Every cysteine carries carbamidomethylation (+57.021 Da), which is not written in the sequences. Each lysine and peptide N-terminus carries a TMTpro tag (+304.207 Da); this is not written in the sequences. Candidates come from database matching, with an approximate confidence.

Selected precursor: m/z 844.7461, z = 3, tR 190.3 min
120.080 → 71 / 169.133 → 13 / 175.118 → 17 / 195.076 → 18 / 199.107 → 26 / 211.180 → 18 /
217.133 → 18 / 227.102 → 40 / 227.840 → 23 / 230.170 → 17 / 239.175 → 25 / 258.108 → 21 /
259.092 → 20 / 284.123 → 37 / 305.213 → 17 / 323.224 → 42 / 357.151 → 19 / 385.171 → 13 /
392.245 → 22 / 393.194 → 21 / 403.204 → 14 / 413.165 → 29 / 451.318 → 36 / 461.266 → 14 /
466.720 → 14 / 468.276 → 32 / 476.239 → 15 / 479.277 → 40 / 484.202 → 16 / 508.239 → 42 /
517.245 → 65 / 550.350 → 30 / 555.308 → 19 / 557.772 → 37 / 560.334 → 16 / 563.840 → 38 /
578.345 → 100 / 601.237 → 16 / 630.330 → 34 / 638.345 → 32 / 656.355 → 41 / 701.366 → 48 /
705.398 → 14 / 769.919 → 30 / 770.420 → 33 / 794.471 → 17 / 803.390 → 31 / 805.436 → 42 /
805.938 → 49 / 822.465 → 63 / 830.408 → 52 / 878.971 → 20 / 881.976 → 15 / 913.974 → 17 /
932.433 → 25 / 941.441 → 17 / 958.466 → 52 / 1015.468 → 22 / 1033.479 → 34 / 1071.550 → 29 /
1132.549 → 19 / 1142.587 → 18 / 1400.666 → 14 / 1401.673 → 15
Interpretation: YSTM(+15.99)ETVEEALQEAINNNR
Conf.: very high, 99%
Next best: nothing close
PTMs: oxidation on M4 | Calculated monoisotopic mass: 2531.2134 Da | Precursor error: +1.2 ppm | Share of listed intensity explained: 35% | Species: Homo sapiens | Order not shown by the fragments: none
Peaks accounted for: 517.245 y4, 830.408 y7, 958.466 y8, 701.366 y6, 656.355 b3, 630.330 y5, 1033.479 b6, 468.276 b1, 638.345 b3-H2O, 803.390 b4, 1071.550 y9, 932.433 b5, 1015.468 b6-H2O, 1132.549 b7, 555.308 b2, 1142.587 y10, 175.118 y1, 305.213 cleaved tag, 941.441 y8-NH3, 1401.673 y12 13C, 1400.666 y12, 403.204 y3

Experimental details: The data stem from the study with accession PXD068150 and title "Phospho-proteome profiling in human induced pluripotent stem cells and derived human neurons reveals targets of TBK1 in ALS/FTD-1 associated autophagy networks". Material from Homo sapiens was analysed. Experimental condition: method: TMTpro 18-plex, Orbitrap HCD MS2. Proteolysis was carried out with trypsin. Fragmentation | HCD.